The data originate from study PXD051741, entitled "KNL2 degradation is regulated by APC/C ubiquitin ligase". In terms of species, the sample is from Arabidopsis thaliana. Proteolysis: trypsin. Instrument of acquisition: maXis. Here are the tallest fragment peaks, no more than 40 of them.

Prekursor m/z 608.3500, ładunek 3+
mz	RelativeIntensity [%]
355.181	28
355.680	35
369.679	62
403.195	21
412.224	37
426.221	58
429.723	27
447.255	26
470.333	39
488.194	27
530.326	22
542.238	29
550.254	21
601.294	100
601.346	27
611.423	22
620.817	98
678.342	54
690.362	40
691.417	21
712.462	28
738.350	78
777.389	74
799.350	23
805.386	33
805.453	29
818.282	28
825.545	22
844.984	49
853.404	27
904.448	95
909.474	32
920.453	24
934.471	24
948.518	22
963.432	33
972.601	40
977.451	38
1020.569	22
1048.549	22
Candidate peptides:
1) IRDTDHLFIELPLLK	confident
Molecular formula: C85H139N21O23; Intensity explained: 34%; Cleavages seen: 7 of 14; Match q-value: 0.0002; Precursor neutral mass: 1822.028 Da; Residues whose order the peaks leave open: I1-D5, P12-K15
Fragment assignments: 369.679 = b6++, 426.221 = b7++, 470.333 = y4, 601.294 = b5, 620.817 = b10++, 712.462 = y6, 738.350 = b6, 825.545 = y7, 972.601 = y8